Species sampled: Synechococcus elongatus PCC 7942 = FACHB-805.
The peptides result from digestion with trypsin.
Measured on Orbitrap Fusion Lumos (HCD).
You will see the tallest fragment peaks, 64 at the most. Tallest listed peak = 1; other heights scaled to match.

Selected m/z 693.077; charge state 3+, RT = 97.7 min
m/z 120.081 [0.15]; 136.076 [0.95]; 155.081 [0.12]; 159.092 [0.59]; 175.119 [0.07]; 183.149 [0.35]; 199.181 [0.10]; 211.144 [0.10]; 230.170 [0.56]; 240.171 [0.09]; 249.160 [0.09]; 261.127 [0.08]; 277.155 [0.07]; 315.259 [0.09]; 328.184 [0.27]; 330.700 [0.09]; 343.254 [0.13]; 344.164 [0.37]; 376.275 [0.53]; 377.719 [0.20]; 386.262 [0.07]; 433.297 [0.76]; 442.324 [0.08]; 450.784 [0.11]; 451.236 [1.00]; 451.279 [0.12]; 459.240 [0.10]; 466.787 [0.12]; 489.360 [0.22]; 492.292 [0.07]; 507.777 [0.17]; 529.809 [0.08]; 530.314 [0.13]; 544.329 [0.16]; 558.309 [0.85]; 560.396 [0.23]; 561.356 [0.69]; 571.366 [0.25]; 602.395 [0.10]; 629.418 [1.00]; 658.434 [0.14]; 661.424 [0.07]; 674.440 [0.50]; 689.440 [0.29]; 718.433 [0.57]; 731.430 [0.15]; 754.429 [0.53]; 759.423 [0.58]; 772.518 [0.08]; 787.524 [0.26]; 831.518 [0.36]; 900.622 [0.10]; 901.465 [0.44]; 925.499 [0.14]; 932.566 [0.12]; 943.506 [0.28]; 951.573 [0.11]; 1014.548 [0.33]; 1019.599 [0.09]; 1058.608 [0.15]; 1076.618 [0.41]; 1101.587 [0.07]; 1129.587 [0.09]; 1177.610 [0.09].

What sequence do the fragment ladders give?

Precursor m/z 693.077 at 3+ works out to 2076.209 Da neutral mass.

y ions read from the C-terminal end; the starting point is water plus a proton (19.018):
y1 376.275: +357.257 = K(+229.16)
y2 433.297: +57.022 = G
y3 561.356: +128.059 = Q
y4 674.440: +113.084 = L/I
y5 787.524: +113.084 = L/I
From the last y ion to the intact peptide (MH+): 1289.69 = an open gap

b series (read from the N-terminus; start 1.007, a proton):
b2 459.240: +458.233 = possibly D + N, after taking off the terminal +229.16
b3 558.309: +99.069 = V
b5 754.429: +196.120 = possibly P + V
b6 901.465: +147.036 = M(+15.99)
b7 1014.548: +113.083 = L/I
b8 1177.610: +163.062 = Y

b 1177.610 plus y 787.524 differs from the neutral mass plus two protons by 113.09 = L/I

What the steps support is [458.233 Da]V[196.120 Da]M[Oxidation]LYLLLQGK[TMT6plex]; they leave the rest open. Mass does not tell L from I, so L stands for either.

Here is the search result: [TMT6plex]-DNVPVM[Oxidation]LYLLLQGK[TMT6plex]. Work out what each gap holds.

458.233: [TMT6plex]-DN, 458.233 by calculation
196.120: PV, 196.121 by calculation
The whole peptide comes to 2076.206 Da, against 2076.209 measured.

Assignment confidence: very high
Fragment annotation: Y immonium = 136.08 | tag ion = 230.17 | internal-PVM[Oxidation] = 344.16 | y1 = 376.28 | y2 = 433.30 | b2 = 459.24 | a3 = 530.31 | y3-17 = 544.33 | b3 = 558.31 | y3 = 561.36 | y4 = 674.44 | b5 = 754.43 | y5 = 787.52 | b6 = 901.47 | b7 = 1014.55 | b8 = 1177.61